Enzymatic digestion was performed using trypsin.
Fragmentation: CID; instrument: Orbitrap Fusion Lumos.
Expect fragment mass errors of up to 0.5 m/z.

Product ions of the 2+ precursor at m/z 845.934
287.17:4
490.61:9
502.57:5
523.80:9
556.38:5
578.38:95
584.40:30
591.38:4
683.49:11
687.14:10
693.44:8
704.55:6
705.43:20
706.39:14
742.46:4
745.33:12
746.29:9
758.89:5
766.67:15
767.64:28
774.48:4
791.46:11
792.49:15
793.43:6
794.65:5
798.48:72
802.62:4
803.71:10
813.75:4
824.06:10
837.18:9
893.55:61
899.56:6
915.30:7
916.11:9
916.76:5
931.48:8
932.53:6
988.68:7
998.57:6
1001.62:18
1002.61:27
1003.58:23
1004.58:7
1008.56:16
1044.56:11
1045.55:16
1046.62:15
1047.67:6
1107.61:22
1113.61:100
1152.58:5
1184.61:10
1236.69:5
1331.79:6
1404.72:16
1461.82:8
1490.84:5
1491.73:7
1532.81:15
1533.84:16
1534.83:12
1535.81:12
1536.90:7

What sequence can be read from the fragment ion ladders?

Since the precursor at m/z 845.934 has charge 2+, its neutral mass is 1689.853 Da.

The y ladder begins at 19.018 (water plus a proton) and is read from the C-terminus:
y 578.38: +559.36 = an unread stretch
y 693.44: +115.06 = D
y 792.49: +99.05 = V
y 893.55: +101.06 = T
y 1008.56: +115.01 = D
y 1107.61: +99.05 = V
y 1236.69: +129.08 = E
y 1404.72: +168.03 = a mass that would fit A + P
Remaining mass between the last y ion and MH+: 286.14 = G with the terminal +229.16

Reading from the N-terminal end, the b series starts at a proton (1.007):
b1 287.17: +286.16 = G with the terminal +229.16
b 584.40: +297.23 = a mass that would fit C(+57.02) + H
b 683.49: +99.09 = V
b 798.48: +114.99 = D
b 899.56: +101.08 = T
b 998.57: +99.01 = V
b 1113.61: +115.04 = D
b 1184.61: +71.00 = A
b 1331.79: +147.18 = F
Interval from the last b ion to the full peptide (MH+ less H2O): 341.06 = an unread stretch

The steps fix (tmt)-G<gap 168.03>EVDTVDAF<gap 341.06>, where a mass stands for residues that they leave open.

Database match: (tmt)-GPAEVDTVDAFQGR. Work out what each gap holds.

Gap 168.03 -> PA (168.090)
Gap 341.06 -> QGR (341.181)
Its calculated mass is 1689.853 Da, and the precursor gives 1689.853.

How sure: secure, 99%
Matched peaks: 287.17 b1, 556.38 a4, 578.38 y5, 584.40 b4, 683.49 b5, 693.44 y6, 774.48 y7-H2O, 792.49 y7, 793.43 y7 M+1, 798.48 b6, 837.18 precursor-H2O^2, 893.55 y8, 899.56 b7, 998.57 b8, 1008.56 y9, 1107.61 y10, 1113.61 b9, 1184.61 b10, 1236.69 y11, 1331.79 b11, 1404.72 y13